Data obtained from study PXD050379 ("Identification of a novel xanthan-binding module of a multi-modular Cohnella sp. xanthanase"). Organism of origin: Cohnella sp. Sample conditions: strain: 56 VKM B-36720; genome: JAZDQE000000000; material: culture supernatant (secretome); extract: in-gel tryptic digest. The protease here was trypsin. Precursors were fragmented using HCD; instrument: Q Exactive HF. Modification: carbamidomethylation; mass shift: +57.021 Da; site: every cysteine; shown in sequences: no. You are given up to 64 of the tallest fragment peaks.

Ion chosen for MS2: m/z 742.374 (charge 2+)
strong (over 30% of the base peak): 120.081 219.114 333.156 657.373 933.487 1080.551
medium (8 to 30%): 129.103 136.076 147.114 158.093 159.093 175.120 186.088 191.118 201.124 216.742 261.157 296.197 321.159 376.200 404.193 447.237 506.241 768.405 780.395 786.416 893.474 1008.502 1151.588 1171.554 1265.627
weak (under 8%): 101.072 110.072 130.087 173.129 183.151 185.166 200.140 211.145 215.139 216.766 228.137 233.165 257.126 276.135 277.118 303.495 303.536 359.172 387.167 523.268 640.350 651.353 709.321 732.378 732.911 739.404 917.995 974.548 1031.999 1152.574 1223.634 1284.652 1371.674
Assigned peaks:
147.114: y1 +K
261.157: y2 +N
447.237: y3 +W
657.373: y5 +PL
786.416: y6 +E
933.487: y7 +F
1080.551: y8 +F
1151.588: y9 +A
1265.627: y10 +N
219.114: b2 +FA
333.156: b3 +N
404.193: b4 +A
129.103: y1-H2O
130.087: y1-NH3
640.350: y5-NH3
768.405: y6-H2O
387.167: b4-NH3
191.118: a2
376.200: a4
158.093: AN-CO internal
183.151: PL-CO internal
186.088: AN internal
211.145: PL internal
257.126: ANA internal
277.118: FE internal
120.081: imm(F)
159.093: imm(W)
Putative IDs:
* FANAFFEPLWNK - 0.99
Modifications: none
Monoisotopic mass: 1482.7296 Da
Explained intensity: 67%
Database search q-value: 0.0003
Neutral mass: 1482.733 Da